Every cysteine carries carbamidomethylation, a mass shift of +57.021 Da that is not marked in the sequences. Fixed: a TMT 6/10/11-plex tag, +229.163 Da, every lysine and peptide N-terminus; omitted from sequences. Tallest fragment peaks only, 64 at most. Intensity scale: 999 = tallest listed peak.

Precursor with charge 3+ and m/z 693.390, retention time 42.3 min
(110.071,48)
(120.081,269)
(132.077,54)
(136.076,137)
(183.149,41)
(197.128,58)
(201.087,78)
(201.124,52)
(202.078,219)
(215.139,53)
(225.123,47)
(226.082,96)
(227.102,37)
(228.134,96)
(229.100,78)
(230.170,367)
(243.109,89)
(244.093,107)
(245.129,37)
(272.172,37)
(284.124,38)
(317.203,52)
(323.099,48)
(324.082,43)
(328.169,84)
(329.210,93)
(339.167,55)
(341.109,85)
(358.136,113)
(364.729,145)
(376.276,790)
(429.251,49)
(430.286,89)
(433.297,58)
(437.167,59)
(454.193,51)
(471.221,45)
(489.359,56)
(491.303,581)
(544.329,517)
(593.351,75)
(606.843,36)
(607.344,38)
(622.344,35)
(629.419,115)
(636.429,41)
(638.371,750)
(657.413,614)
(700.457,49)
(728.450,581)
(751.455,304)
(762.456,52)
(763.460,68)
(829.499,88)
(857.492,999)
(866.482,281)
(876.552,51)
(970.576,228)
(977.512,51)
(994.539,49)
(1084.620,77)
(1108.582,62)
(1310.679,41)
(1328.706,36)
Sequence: SLNLAELNQDLFDK (prob. 99%)
Monoisotopic mass: 2077.1461 Da
Cleavages seen: 13 of 13
Observed mass: 2077.148 Da
Specificity: one end was not made by the enzyme
Assigned peaks: 376.276 -> y1; 491.303 -> y2; 638.371 -> y3; 751.455 -> y4; 866.482 -> y5; 994.539 -> y6; 1108.582 -> y7; 317.203 -> b1; 430.286 -> b2; 544.329 -> b3; 657.413 -> b4; 728.450 -> b5; 857.492 -> b6; 970.576 -> b7; 1084.620 -> b8; 977.512 -> y6-17; 1310.679 -> b10-17; 629.419 -> a4; 700.457 -> a5; 829.499 -> a6; 201.087 -> internal-AE; 228.134 -> internal-LN; 243.109 -> internal-NQ; 244.093 -> internal-QD; 358.136 -> internal-NQD; 471.221 -> internal-LNQD; 120.081 -> Imm-F; 230.170 -> tag ion

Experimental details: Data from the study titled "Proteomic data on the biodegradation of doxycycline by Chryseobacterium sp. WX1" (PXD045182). Organism(s): Chryseobacterium sp. P567. Recorded for this sample: strain: WX1; material: cells; time: 24 h; medium: doxycycline degradation medium. The digestion used trypsin. The mass spectrometer used was Orbitrap Exploris 480, with HCD as the fragmentation method.